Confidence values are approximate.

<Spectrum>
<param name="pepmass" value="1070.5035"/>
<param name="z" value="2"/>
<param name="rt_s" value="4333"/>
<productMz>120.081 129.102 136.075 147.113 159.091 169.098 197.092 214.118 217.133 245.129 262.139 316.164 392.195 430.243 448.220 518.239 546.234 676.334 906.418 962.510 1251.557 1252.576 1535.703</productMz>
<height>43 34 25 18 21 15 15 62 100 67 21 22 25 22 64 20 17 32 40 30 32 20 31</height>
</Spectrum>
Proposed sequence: VNPFFGNLMDVTEEVWDK
Probability correct: 0.90
Mods: none | Formula: C98H142N22O30S | Theoretical neutral mass: 2138.9983 Da | Error: -2.7 ppm | Explained intensity: 78% | Cleavages seen: 8 of 17 | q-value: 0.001 | Species: Mus musculus | Cleavage: one end was not made by the enzyme | Order not shown by the fragments: V1-N2, P3-F5, G6-L8, M9-V11, T12-E13, E14-V15
Annotation: 120.081 Imm-F, 129.102 y1-H2O, 147.113 y1, 159.091 Imm-W, 197.092 b2-NH3, 214.118 b2, 217.133 int(PF-CO), 245.129 int(PF), 262.139 y2, 392.195 int(PFF), 448.220 y3, 676.334 y5, 906.418 y7, 1251.557 y10, 1535.703 y13

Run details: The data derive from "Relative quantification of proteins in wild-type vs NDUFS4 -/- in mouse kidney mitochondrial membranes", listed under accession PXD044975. Organism: Mus musculus. Conditions of this sample: material: kidney mitochondrial membranes; genotype: wild type; health: healthy; time: age 4-5 weeks. The protein sample was treated with trypsin for digestion. Instrument and fragmentation method: Q Exactive HF, HCD.